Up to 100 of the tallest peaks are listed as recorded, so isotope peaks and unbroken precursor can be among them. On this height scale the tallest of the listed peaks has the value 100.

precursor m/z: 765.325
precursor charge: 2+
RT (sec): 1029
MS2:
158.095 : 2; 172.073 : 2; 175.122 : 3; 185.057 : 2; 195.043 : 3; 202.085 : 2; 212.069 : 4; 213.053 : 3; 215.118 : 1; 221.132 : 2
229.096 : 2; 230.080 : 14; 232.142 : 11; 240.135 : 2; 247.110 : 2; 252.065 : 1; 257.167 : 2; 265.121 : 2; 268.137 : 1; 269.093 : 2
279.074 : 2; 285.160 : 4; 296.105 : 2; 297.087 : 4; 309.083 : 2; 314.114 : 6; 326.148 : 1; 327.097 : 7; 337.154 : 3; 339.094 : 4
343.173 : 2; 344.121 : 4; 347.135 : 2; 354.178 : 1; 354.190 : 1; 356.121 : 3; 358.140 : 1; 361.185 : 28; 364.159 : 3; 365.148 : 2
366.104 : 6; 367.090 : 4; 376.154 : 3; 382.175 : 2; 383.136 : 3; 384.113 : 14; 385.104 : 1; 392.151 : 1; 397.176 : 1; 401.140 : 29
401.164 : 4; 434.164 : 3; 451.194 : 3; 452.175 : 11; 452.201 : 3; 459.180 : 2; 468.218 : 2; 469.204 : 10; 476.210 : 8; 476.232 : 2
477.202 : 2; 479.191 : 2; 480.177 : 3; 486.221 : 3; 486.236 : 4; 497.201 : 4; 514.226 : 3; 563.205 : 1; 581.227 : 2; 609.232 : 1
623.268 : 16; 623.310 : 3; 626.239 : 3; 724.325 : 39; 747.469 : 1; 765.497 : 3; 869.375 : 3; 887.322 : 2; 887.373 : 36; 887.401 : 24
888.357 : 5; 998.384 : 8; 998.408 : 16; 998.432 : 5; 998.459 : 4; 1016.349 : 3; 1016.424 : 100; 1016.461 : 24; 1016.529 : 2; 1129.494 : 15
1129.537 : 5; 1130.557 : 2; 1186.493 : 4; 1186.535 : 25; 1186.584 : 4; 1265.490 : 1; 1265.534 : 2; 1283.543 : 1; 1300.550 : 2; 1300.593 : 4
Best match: DNNGIEYTFDEGR [confident, 99%]
Theoretical neutral mass: 1528.6430 Da
Intensity explained: 59%
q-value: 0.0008
Precursor neutral mass: 1528.635 Da
Residues whose order the peaks leave open: D1-N2
Marked peaks:
y1-NH3: 158.095
int. NG: 172.073
y1: 175.122
a2: 202.085
b2-H2O: 212.069
b2-NH3: 213.053
y2-NH3: 215.118
b2: 230.080
y2: 232.142
int. YT-H2O: 247.110
int. YT: 265.121
b3-NH3: 327.097
y3-H2O: 343.173
b3: 344.121
y3: 361.185
b4-H2O: 383.136
b4-NH3: 384.113
b4: 401.140
y4-NH3: 459.180
y4: 476.210
a5: 486.236
b5-NH3: 497.201
b5: 514.226
y5: 623.268
b6-NH3: 626.239
y6: 724.325
y7-H2O: 869.375
y7: 887.401
y8-H2O: 998.432
y8: 1016.424
y9: 1129.537
y10: 1186.535
y11-NH3: 1283.543
y11: 1300.593

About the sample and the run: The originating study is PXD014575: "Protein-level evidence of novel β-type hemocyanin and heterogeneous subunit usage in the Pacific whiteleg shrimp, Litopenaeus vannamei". The sample under study is from Penaeus vannamei. Sample details: material: hemolymph. The digestion used trypsin. Acquisition instrument: TripleTOF 5600.